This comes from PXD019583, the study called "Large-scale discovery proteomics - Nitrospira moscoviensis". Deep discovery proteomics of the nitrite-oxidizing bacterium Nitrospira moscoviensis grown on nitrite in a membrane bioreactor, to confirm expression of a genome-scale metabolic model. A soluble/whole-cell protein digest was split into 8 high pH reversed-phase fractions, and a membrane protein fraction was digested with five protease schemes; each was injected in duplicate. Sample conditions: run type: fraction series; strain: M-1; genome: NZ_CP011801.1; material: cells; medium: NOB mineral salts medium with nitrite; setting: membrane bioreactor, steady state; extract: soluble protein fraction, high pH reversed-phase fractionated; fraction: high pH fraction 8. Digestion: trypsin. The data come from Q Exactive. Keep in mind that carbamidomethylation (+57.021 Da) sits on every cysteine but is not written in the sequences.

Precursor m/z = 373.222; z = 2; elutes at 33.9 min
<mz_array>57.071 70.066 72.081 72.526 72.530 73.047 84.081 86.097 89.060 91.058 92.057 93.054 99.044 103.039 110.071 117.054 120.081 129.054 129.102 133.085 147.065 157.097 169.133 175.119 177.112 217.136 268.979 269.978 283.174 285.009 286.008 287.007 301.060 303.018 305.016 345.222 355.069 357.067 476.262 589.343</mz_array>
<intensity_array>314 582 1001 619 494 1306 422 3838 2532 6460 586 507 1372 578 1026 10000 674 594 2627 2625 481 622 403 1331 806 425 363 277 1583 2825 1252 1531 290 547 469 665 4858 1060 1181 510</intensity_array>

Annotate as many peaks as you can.
y1 = 175.119, y3 = 345.222, y4 = 476.262, y5 = 589.343, b2 = 157.097, a2 = 129.102, imm. V = 72.081, imm. L/I = 86.097

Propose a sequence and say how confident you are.
GVIMGIR
Estimated probability: 99%

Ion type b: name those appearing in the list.
b2.

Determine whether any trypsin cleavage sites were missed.
No.